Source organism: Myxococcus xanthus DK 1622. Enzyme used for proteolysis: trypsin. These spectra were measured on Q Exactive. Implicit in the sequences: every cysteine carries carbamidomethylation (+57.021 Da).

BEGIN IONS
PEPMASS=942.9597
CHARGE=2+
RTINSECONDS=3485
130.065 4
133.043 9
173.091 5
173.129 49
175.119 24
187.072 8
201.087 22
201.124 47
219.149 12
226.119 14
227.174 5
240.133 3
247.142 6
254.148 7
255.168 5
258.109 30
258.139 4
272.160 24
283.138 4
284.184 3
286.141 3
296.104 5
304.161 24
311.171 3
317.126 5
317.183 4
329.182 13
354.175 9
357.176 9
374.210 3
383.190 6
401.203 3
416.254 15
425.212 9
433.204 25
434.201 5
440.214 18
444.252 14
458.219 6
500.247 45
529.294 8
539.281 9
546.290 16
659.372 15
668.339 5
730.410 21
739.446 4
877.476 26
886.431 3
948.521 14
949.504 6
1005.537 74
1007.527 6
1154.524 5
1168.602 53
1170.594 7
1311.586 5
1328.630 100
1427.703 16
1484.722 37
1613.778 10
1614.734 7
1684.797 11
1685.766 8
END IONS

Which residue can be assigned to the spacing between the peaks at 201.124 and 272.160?
The gap comes to 71.036. The residue that fits is alanine (A), residue mass 71.037.

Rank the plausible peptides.
SIAEGVCYGAFALIEER
Est. probability: 99%

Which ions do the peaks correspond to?
175.119 [y1 +R] | 304.161 [y2 +E] | 433.204 [y3 +E] | 546.290 [y4 +I] | 659.372 [y5 +L] | 730.410 [y6 +A] | 877.476 [y7 +F] | 948.521 [y8 +A] | 1005.537 [y9 +G] | 1168.602 [y10 +Y] | 1328.630 [y11 +C] | 1427.703 [y12 +V] | 1484.722 [y13 +G] | 1613.778 [y14 +E] | 1684.797 [y15 +A] | 201.124 [b2 +SI] | 272.160 [b3 +A] | 401.203 [b4 +E] | 254.148 [b3-H2O] | 383.190 [b4-H2O] | 440.214 [b5-H2O] | 539.281 [b6-H2O] | 173.129 [a2] | 173.091 [internal AE-CO] | 187.072 [internal EG] | 201.087 [internal AE] | 227.174 [internal LI] | 258.109 [internal AEG] | 286.141 [internal EGV] | 317.126 [internal GVC] | 357.176 [internal AEGV] | 133.043 [immonium C(cam)]

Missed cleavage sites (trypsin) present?
None present.

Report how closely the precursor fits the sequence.
From the calculated m/z, 942.9617, an error of -2.1 ppm follows.